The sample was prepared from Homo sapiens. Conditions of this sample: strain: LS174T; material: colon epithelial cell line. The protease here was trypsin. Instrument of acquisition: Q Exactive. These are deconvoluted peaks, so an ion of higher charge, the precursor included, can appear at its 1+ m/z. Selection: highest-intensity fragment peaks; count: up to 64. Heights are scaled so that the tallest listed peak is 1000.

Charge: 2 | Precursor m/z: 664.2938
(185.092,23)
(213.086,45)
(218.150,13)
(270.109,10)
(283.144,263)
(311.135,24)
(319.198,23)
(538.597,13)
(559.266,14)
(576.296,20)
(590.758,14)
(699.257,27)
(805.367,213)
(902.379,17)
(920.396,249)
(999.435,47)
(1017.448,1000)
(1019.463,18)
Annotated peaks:
218.150  y2 +AK
319.198  y3 +T
576.296  y5 +QE
805.367  y8 +GGD
920.396  y9 +D
1017.448  y10 +P
590.758  y11++ +Y
311.135  b2 +FY
559.266  y5-NH3
902.379  y9-H2O
999.435  y10-H2O
283.144  a2
185.092  internal PD-CO
213.086  internal PD
270.109  internal PDG
Rank 1: FYPDGGDQETAK (almost certain, 99%)
Chemical formula: C58H82N14O22
Theoretical neutral mass: 1326.5728 Da
Error: +0.2 ppm
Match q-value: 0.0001
Protein match: Bcl-2-associated transcription factor 1 (BCLAF1, Q9NYF8)
Position in protein: 321-332
Protein's organism: Homo sapiens
Neutral mass: 1326.573 Da
Termini: one end was not made by the enzyme
Stretches of unproven order: G5-D7, Q8-E9, A11-K12